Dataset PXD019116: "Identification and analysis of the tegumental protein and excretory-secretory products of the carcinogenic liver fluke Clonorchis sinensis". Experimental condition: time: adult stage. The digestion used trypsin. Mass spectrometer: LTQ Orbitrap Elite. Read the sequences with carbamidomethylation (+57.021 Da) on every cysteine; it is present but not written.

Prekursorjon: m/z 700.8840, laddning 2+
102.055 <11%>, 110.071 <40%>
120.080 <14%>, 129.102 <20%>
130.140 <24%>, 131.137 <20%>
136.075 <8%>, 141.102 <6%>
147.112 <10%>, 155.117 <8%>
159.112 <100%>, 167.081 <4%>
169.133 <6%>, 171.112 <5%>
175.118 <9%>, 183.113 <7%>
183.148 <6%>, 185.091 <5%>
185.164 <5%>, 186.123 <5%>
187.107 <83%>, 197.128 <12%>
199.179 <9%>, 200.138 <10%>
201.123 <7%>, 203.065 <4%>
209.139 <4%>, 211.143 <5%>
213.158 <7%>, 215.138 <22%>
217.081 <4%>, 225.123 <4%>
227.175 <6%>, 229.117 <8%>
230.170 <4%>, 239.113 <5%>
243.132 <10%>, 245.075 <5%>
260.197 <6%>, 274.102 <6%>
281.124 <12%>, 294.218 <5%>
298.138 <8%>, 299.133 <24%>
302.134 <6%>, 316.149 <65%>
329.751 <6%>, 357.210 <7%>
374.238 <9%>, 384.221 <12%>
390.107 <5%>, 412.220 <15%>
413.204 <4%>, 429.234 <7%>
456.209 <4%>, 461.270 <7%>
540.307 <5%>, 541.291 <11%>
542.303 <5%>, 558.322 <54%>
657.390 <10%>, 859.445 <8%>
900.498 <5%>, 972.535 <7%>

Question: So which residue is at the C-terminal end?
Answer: Lysine (K).

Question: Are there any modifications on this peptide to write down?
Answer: Nope.

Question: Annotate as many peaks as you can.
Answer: 102.055 [imm(E)], 129.102 [y1-H2O], 147.112 [y1], 159.112 [a2], 167.081 [int(PS-H2O)], 169.133 [int(VP-CO)], 183.113 [int(IS-H2O)], 185.091 [int(PS)], 187.107 [b2], 197.128 [int(VP)], 199.179 [int(II-CO)], 201.123 [int(IS)], 203.065 [int(SD)], 215.138 [int(EI-CO)], 225.123 [int(EI-H2O)], 227.175 [int(II)], 229.117 [int(VE)], 243.132 [int(EI)], 260.197 [y2], 281.124 [int(PSN-H2O)], 298.138 [b3-H2O], 299.133 [int(PSN)], 302.134 [int(SDV)], 316.149 [b3], 357.210 [y3-NH3], 374.238 [y3], 412.220 [int(PSNL)], 429.234 [b4], 461.270 [y4], 540.307 [y5-H2O], 541.291 [y5-NH3], 558.322 [y5], 657.390 [y6], 859.445 [y8], 972.535 [y9]

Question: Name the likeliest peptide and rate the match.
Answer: SVEIISDVPSNLK, confident

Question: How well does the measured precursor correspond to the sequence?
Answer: Taking 700.8852 as the calculated m/z, the error equals -1.7 ppm.